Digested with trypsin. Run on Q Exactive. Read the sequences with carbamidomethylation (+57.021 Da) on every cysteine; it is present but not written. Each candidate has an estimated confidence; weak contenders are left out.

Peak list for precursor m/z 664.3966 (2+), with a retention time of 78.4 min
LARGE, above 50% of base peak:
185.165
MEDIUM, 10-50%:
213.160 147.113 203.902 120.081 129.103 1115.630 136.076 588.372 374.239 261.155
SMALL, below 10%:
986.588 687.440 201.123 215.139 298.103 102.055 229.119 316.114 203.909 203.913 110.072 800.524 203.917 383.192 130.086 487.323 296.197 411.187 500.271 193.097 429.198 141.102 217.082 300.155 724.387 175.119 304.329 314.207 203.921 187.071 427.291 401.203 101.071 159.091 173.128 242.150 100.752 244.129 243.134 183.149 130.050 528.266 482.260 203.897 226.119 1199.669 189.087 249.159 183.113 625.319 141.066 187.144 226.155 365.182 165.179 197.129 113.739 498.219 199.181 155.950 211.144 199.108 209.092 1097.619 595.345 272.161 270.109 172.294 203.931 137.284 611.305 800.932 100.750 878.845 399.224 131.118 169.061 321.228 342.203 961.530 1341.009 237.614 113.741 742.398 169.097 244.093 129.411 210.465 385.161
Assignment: LVEGEIVTILNK
Match probability: 99%
Modifications: none; Error: +2.1 ppm; Matched intensity: 64%; Cleavages seen: 10 of 11; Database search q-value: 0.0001; Neutral mass: 1326.779 Da
Peak labels: {"immonium E": 102.055, "y1-H2O+": 129.103, "y1-NH3+": 130.086, "y1+": 147.113, "int. EG-H2O": 169.061, "int. VT-CO": 173.128, "int. VT-H2O": 183.113, "a2+": 185.165, "int. EG": 187.071, "int. TI-CO": 187.144, "int. TI-H2O": 197.129, "int. VT": 201.123, "b2+": 213.160, "int. TI": 215.139, "int. VE": 229.119, "int. EI": 243.134, "y2-NH3+": 244.129, "y2+": 261.155, "int. EGE-H2O": 298.103, "int. GEI": 300.155, "a3+": 314.207, "int. EGE": 316.114, "b3+": 342.203, "y3+": 374.239, "b4+": 399.224, "int. IVTI": 427.291, "int. EGEI": 429.198, "y4+": 487.323, "a5+": 500.271, "b5+": 528.266, "y5+": 588.372, "y6+": 687.440, "y7+": 800.524, "y9+": 986.588, "y10-H2O+": 1097.619, "y10+": 1115.630}